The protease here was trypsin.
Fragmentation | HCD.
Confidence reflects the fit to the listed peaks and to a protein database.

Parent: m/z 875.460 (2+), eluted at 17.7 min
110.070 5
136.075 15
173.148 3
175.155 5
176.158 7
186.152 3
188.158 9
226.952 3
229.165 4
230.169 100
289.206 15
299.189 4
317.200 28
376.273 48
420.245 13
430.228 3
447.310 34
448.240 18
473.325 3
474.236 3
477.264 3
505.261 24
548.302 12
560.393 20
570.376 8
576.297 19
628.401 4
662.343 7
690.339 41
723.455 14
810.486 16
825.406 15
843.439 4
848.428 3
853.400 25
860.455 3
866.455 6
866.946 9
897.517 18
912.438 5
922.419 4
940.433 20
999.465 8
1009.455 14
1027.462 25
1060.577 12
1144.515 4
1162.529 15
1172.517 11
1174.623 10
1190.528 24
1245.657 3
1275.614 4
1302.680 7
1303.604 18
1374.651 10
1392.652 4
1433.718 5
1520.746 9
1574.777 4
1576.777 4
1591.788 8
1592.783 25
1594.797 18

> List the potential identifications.
[TMT6plex]-SMGANYSSYLAK[TMT6plex] 99%

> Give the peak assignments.
m/z 136.075: Imm-Y
m/z 230.169: tag ion
m/z 289.206: a1
m/z 317.200: b1
m/z 376.273: y1
m/z 420.245: a2
m/z 430.228: b2-H2O
m/z 447.310: y2
m/z 448.240: b2
m/z 477.264: a3
m/z 505.261: b3
m/z 548.302: a4
m/z 560.393: y3
m/z 576.297: b4
m/z 662.343: a5
m/z 690.339: b5
m/z 723.455: y4
m/z 810.486: y5
m/z 825.406: a6
m/z 853.400: b6
m/z 866.455: precursor-H2O^2
m/z 866.946: precursor-NH3^2
m/z 897.517: y6
m/z 912.438: a7
m/z 922.419: b7-H2O
m/z 940.433: b7
m/z 999.465: a8
m/z 1009.455: b8-H2O
m/z 1027.462: b8
m/z 1060.577: y7
m/z 1162.529: a9
m/z 1172.517: b9-H2O
m/z 1174.623: y8
m/z 1190.528: b9
m/z 1245.657: y9
m/z 1275.614: a10
m/z 1302.680: y10
m/z 1303.604: b10
m/z 1374.651: b11
m/z 1433.718: y11

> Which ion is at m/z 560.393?
What appears at m/z 560.393 is y3, namely the last 3 residues (LAK), charge 1+.

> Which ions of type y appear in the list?
y1, y2, y3, y4, y5, y6, y7, y8, y9, y10 and y11.

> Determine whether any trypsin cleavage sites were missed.
None present.